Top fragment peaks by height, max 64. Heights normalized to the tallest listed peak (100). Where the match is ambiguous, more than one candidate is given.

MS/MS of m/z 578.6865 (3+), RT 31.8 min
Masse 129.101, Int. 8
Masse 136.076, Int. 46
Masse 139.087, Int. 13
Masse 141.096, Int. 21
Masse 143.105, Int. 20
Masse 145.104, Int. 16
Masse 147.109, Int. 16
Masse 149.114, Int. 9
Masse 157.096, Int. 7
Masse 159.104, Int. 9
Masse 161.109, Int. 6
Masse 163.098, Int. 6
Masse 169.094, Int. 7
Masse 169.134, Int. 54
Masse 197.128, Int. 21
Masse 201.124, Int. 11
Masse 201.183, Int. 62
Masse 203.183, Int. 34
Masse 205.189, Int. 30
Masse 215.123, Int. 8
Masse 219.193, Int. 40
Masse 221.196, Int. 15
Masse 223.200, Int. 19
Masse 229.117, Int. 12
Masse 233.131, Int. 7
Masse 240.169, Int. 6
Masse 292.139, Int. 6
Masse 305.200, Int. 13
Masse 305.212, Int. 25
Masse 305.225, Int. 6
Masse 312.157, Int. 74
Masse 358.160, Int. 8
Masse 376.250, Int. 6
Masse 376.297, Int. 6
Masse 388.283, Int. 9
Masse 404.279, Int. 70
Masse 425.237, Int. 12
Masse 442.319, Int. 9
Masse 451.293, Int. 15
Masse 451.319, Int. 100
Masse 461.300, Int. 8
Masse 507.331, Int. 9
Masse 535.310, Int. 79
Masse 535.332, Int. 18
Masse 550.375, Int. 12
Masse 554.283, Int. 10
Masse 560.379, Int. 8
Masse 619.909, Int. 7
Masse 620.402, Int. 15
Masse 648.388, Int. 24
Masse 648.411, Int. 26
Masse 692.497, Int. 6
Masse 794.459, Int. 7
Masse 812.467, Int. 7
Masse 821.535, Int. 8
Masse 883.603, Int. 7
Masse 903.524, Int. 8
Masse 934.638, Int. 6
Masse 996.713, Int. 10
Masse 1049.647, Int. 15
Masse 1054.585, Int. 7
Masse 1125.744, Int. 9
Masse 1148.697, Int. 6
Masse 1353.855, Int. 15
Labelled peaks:
451.32 → y1 +K(itraq8)
883.60 → y2 +K(itraq8)
442.32 → y2^2+
996.71 → y3 +L
1125.74 → y4 +E
619.91 → y5^2+ +L
1353.86 → y6 +D
157.10 → a2
305.21 → cleaved tag
Proposed sequence: (ac)-AAPVDLELK(itraq8)K(itraq8) 90%
Mods: acetylation on the N-terminus, an iTRAQ 8-plex tag on K9 and an iTRAQ 8-plex tag on K10
Elemental formula: C65[13C]14H136N18[15N]2O22
Calculated mass: 1733.0548 Da
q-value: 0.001
Protein match: Prefoldin subunit 1 (PFDN1, A0ABI7ZXC6)
Observed mass: 1733.038 Da
Order not fixed by the main ion series: A1-V4

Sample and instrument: Species sampled: Felis catus. Conditions of this sample: time: 7 days post-infection. Digest: trypsin. Source instrument: TripleTOF 5600.